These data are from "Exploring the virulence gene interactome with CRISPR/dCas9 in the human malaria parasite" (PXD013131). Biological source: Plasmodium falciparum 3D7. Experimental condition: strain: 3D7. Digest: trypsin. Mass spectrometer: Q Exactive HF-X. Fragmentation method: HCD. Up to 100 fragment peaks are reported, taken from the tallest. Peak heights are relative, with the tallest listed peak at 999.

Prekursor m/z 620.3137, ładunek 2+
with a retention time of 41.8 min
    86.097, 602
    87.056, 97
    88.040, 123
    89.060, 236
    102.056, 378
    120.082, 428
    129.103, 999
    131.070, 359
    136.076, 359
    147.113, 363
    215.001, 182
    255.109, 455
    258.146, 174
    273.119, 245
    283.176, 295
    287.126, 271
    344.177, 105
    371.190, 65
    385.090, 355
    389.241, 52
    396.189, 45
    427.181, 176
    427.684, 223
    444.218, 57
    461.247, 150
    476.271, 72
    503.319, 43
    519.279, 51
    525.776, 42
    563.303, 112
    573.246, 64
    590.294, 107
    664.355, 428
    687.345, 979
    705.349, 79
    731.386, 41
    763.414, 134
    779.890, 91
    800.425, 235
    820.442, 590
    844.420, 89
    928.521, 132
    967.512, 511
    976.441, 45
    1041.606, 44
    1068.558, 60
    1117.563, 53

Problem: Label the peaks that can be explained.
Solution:
* 86.097 = L/I immonium
* 87.056 = a1
* 102.056 = E immonium
* 120.082 = F immonium
* 129.103 = y1-H2O
* 147.113 = y1
* 255.109 = b3-H2O
* 258.146 = y2-H2O
* 273.119 = b3
* 389.241 = y3
* 476.271 = y4
* 525.776 = y10-H2O++
* 563.303 = y5
* 664.355 = y6
* 763.414 = y7
* 820.442 = y8
* 967.512 = y9
* 1068.558 = y10

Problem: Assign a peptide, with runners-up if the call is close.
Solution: NGTFGVTSSIEK
Reliability: firm

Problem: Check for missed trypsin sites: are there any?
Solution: Zero missed sites.

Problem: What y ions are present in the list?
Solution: y1, y3, y4, y5, y6, y7, y8, y9 and y10.

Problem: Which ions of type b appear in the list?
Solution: b3.

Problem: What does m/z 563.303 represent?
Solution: The peak at m/z 563.303 is y5: the last 5 residues (SSIEK), charge 1+.